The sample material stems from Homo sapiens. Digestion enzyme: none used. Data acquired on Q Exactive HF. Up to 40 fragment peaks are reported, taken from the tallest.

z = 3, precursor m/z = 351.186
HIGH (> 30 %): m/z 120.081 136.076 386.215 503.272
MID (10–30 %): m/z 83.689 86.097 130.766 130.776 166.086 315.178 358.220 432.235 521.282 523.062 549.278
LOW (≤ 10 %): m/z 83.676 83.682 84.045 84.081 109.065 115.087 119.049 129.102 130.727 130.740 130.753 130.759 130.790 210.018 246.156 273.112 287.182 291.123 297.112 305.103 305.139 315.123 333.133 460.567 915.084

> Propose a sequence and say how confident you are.
RSAAYAARW
Probability correct: 99%

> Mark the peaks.
* 136.076 = Y immonium
* 287.182 = a3
* 315.178 = b3
* 358.220 = a4
* 386.215 = b4
* 432.235 = y3
* 503.272 = y4
* 521.282 = a5
* 549.278 = b5

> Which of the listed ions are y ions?
y3 and y4.

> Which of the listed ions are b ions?
b3, b4 and b5.

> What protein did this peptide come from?
S-adenosylmethionine synthase isoform type-1 (MAT1A, Q00266), residues 292 to 300 (other genes whose proteins hold it: 1).